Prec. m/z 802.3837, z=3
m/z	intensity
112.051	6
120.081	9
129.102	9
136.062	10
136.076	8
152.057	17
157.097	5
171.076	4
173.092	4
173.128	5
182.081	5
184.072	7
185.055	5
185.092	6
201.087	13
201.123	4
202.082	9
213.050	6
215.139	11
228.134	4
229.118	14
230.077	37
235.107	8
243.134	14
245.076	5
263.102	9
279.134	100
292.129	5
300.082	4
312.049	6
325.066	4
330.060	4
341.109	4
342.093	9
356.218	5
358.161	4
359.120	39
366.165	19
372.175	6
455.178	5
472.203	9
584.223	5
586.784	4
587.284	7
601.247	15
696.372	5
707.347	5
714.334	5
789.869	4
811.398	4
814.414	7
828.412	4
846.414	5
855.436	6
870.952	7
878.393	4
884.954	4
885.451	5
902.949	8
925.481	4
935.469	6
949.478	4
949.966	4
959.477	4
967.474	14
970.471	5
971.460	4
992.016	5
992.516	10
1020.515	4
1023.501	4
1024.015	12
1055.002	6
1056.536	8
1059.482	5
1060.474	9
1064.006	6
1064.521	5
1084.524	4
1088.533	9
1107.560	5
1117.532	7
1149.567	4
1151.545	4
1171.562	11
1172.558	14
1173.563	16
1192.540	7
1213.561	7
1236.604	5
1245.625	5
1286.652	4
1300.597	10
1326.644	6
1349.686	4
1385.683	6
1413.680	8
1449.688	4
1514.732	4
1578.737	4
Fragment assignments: y1 +Y (182.08), y2 +P (279.13), y3 +S (366.17), y7 (855.44), y8 +D (970.47), y9 +F (1117.53), y10 +K (1245.63), y12 +GM[Oxidation] (1449.69), y13 +E (1578.74), y13^2 (789.87), y14^2 +I (846.41), y15^2 +I (902.95), y16^2 +E (967.47), y17^2 +L (1024.02), y18^2 +E (1088.53), b2 +ND (230.08), b3 +E (359.12), b4 +L (472.20), b5 +E (601.25), b6 +I (714.33), b18^2 (1064.01), y12-CH4SO (1385.68), y13-CH4SO (1514.73), y14-CH4SO^2 (814.41), y15-CH4SO^2 (870.95), y16-CH4SO^2 (935.47), y17-CH4SO^2 (992.02), y18-CH4SO^2 (1056.54), b2-NH3 (213.05), b3-H2O (341.11), b3-NH3 (342.09), b4-NH3 (455.18), b5-NH3 (584.22), b18-H2O^2 (1055.00), a2 (202.08), SP-CO internal (157.10), IS-CO internal (173.13), SP internal (185.09), IS internal (201.12), EL-CO internal (215.14), FD-CO internal (235.11), EL internal (243.13), DE internal (245.08), FD internal (263.10), LEI internal (356.22), DEL internal (358.16), ELE internal (372.18), F immonium (120.08), Y immonium (136.08), y17-CH4SO^2+i (992.52)
Assignment: NDELEIIEGM[Oxidation]KFDRGYISPY, 99%
Modifications: oxidation on M10 | Elemental formula: C107H161N25O36S | Share of listed intensity explained: 62% | Cleavages seen: 14 of 19 | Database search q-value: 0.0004 | Species: Homo sapiens

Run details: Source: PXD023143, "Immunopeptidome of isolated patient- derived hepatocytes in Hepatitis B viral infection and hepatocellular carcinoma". The material is from Homo sapiens. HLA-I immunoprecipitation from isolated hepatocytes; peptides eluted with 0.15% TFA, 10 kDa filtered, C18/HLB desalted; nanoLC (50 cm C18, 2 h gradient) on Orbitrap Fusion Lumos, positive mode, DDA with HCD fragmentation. Experimental condition: extract: HLA-I bound peptides (immunoprecipitation). Note that the peptides were measured with no protease digestion. Run on Orbitrap Fusion Lumos, fragmented with HCD.